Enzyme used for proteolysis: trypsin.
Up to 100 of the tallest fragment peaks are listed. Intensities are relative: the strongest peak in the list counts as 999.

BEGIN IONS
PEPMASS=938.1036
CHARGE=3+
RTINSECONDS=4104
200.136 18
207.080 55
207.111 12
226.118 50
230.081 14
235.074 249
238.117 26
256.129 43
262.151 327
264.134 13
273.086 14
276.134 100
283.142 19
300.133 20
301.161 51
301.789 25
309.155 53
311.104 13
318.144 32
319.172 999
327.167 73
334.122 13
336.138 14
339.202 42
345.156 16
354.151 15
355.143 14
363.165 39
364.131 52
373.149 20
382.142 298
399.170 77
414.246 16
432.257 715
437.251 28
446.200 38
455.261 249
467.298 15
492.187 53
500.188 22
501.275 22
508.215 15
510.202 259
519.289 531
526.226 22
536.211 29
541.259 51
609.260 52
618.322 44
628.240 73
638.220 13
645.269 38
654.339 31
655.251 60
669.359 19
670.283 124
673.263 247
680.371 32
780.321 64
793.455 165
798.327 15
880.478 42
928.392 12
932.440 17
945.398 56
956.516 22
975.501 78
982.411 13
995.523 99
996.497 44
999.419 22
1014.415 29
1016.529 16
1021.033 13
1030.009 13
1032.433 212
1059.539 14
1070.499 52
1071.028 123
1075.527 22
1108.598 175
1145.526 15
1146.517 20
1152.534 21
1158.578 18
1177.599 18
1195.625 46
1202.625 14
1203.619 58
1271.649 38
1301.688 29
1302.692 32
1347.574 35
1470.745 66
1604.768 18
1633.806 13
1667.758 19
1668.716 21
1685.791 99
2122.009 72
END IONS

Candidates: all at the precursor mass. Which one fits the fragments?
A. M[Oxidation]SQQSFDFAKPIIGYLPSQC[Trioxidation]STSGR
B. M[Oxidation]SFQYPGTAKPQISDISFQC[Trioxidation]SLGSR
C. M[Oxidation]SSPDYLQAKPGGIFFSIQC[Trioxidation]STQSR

It's B: M[Oxidation]SFQYPGTAKPQISDISFQC[Trioxidation]SLGSR. Per candidate, the matched b and y ions number 2 for A, 19 for B and 2 for C.

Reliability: 90%
What each peak is:
ion	m/z
y3	319.172
y4	432.257
y5	519.289
y2	262.151
b3	382.142
b4	510.202
internal-PGTAK	455.261
b2	235.074
b5	673.263
y9	1032.433
y6	670.283
internal-FQ	276.134
y15	1685.791
internal-PGTA	327.167
y20-H2O	2122.009
y7-H2O	780.321
b5-H2O	655.251
y8	945.398
a2	207.080
b4-H2O	492.187
y20^2	1070.499
b3-H2O	364.131
y3-H2O	301.161
internal-PQISD	541.259
internal-PQ	226.118
internal-PGT	256.129
internal-PQI	339.202
internal-SFQ	363.165
a5	645.269
b4-CH4SO	446.200
y12	1347.574
b3-CH4SO	318.144
y9-H2O	1014.415
internal-PGT-H2O	238.117
b9	999.419
internal-SFQY	526.226
y5-H2O	501.275
b15	1667.758
prec-NH3^3	932.440
y4-H2O	414.246
internal-SFQ-H2O	345.156
a3	354.151
internal-KPQI	467.298
y10	1145.526
y7	798.327
y9-NH3^2	508.215
b9-NH3	982.411
b8	928.392